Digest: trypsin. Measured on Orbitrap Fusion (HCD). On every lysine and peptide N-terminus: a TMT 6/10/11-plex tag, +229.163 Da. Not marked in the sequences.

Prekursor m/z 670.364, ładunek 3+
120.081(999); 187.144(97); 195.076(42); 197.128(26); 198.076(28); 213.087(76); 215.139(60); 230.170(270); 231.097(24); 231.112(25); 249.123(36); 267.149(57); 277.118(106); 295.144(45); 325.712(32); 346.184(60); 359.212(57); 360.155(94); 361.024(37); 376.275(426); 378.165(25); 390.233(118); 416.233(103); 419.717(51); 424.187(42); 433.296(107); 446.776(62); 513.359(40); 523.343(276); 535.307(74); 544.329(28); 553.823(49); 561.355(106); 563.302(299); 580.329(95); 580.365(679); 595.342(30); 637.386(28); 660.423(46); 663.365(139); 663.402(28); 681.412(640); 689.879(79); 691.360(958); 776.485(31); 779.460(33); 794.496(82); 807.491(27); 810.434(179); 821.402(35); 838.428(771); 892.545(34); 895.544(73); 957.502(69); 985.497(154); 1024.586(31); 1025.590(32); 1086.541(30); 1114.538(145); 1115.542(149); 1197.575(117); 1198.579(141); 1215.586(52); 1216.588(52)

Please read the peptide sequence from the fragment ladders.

With m/z 670.364 and charge 3+, the precursor has a neutral mass of 2008.070 Da.

Reading the y ions from the C-terminus, with water plus a proton (19.018) as the start:
y1 376.275: +357.257 = K(+229.16)
y2 523.343: +147.068 = F
y3 580.365: +57.022 = G
y4 681.412: +101.047 = T
y5 794.496: +113.084 = L/I
y6 895.544: +101.048 = T
y7 1024.586: +129.042 = E
From the final y ion to the full peptide (MH+): 984.49 = an open gap

With a proton (1.007) as the starting point, the b ladder from the N-terminus reads:
b1 359.212: +358.205 = E with the terminal +229.16
b2 416.233: +57.021 = G
b3 563.302: +147.069 = F
b4 691.360: +128.058 = Q
b5 838.428: +147.068 = F
b6 985.497: +147.069 = F
b7 1114.538: +129.041 = E
b8 1215.586: +101.048 = T

Assigned peptide EGFQFFETLTGFK, theoretical mass 2008.071 Da. Note that the steps do not separate L from I.

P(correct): 0.99
Matched peaks:
- y(1) +K, 376.28
- y(2) +F, 523.34
- y(3) +G, 580.37
- y(4) +T, 681.41
- y(5) +L, 794.50
- y(6) +T, 895.54
- y(7) +E, 1024.59
- b(1) +E, 359.21
- b(2) +G, 416.23
- b(3) +F, 563.30
- b(4) +Q, 691.36
- b(5) +F, 838.43
- b(6) +F, 985.50
- b(7) +E, 1114.54
- b(8) +T, 1215.59
- y(4)-H2O, 663.40
- y(5)-H2O, 776.49
- b(5)-NH3, 821.40
- b(8)-H2O, 1197.58
- a(3), 535.31
- a(4), 663.37
- a(5), 810.43
- a(6), 957.50
- a(7), 1086.54
- TL-CO internal, 187.14
- TL-H2O internal, 197.13
- ET-H2O internal, 213.09
- TL internal, 215.14
- ET internal, 231.10
- FE-CO internal, 249.12
- FF-CO internal, 267.15
- FE internal, 277.12
- FF internal, 295.14
- FET-H2O internal, 360.16
- FET internal, 378.17
- FFE internal, 424.19
- F immonium, 120.08
- cleaved tag, 230.17
- y(7) isotope, 1025.59
- b(7) isotope, 1115.54
- b(8)-H2O isotope, 1198.58
- b(8) isotope, 1216.59